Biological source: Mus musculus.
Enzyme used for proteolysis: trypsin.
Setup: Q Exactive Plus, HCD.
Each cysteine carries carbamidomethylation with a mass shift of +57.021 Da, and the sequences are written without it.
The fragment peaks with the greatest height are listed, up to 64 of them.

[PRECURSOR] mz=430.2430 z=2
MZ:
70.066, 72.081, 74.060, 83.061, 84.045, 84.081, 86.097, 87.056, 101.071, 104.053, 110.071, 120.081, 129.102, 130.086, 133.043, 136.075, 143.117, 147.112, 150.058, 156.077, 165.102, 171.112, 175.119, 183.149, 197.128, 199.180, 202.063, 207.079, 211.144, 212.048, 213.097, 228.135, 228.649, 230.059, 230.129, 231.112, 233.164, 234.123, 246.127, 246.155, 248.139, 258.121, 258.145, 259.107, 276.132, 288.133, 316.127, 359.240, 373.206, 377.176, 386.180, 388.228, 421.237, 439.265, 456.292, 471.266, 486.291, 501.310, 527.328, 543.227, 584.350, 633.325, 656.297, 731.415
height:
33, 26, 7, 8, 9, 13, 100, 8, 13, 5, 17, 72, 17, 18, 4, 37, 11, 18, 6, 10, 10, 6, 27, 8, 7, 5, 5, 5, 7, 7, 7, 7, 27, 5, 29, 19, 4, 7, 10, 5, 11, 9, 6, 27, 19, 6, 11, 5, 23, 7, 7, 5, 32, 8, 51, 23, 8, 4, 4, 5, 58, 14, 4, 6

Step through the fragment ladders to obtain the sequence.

Precursor (2+) at m/z 430.2430: neutral mass 858.471 Da.

Take water plus a proton (19.018) as the start and read the y series from the C-terminus:
y1 175.119: +156.101 = R
y2 246.155: +71.036 = A
y3 359.240: +113.085 = L/I
y4 456.292: +97.052 = P
y5 527.328: +71.036 = A
y6 584.350: +57.022 = G
y7 731.415: +147.065 = F
Final y -> MH+: 128.06 = Q

The match is QFGAPLAR (calculated mass 858.471 Da). These steps cannot tell L from I.

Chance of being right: 0.99
Labelled peaks: 175.119 (y1); 246.155 (y2); 359.240 (y3); 456.292 (y4); 228.649 (y4^2); 527.328 (y5); 584.350 (y6); 731.415 (y7); 276.132 (b2); 439.265 (y4-NH3); 258.121 (b2-H2O); 259.107 (b2-NH3); 316.127 (b3-NH3); 386.180 (b4-H2O); 101.071 (a1); 248.139 (a2); 421.237 (parent-H2O^2); 183.149 (int. PL-CO); 211.144 (int. PL); 70.066 (imm P); 84.045 (imm Q-NH3); 86.097 (imm L/I); 120.081 (imm F)
Probable co-eluting peptide: GGIM[Oxidation]LPEK/2 at m/z 430.73, with 147.112 (y1); 228.135 (b3); 373.206 (y3); 486.291 (y4); 633.325 (y5)